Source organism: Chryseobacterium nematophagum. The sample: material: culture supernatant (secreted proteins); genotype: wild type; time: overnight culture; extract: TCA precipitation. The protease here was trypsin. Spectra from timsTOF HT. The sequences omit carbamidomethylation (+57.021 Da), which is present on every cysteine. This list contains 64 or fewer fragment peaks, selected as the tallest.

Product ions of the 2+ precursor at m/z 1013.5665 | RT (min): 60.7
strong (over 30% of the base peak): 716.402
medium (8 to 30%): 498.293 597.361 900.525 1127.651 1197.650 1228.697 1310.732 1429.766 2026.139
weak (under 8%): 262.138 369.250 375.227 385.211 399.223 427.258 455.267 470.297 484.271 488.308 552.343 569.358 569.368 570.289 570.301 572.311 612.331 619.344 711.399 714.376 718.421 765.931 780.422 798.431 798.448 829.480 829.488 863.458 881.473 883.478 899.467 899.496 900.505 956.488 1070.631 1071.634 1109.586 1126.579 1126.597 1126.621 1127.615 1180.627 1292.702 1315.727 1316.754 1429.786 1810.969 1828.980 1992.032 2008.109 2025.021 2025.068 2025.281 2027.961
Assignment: VVLDAVNSTGGIAIPMLLDK (confidence 0.99)
Modified residues: none; Elemental formula: C90H156N22O28S; Calculated mass: 2025.1180 Da; Precursor error: +0.2 ppm; Intensity explained: 77%; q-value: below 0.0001; Protein match: Phosphoglucosamine mutase (glmM, A0A3M7TDI4); Location: 185-204; Protein's organism: Chryseobacterium nematophagum; Observed mass: 2025.118 Da
Fragment assignments: 262.138 is y(2), 375.227 is y(3), 488.308 is y(4), 619.344 is y(5), 716.402 is y(6), 829.488 is y(7), 900.525 is y(8), 1070.631 is y(10), 1127.651 is y(11), 1228.697 is y(12), 1315.727 is y(13), 1429.766 is y(14), 427.258 is b(4), 498.293 is b(5), 597.361 is b(6), 711.399 is b(7), 798.431 is b(8), 899.496 is b(9), 1126.621 is b(12), 1197.650 is b(13), 1310.732 is b(14), 470.297 is y(4)-H2O, 1810.969 is y(18)-NH3, 780.422 is b(8)-H2O, 881.473 is b(9)-H2O, 1109.586 is b(12)-NH3, 1180.627 is b(13)-NH3, 1292.702 is b(14)-H2O, 569.368 is a(6), 2026.139 is parent, 399.223 is internal VLDA, 455.267 is internal IPML, 1071.634 is y(10) 13C, 1127.615 is b(12) 13C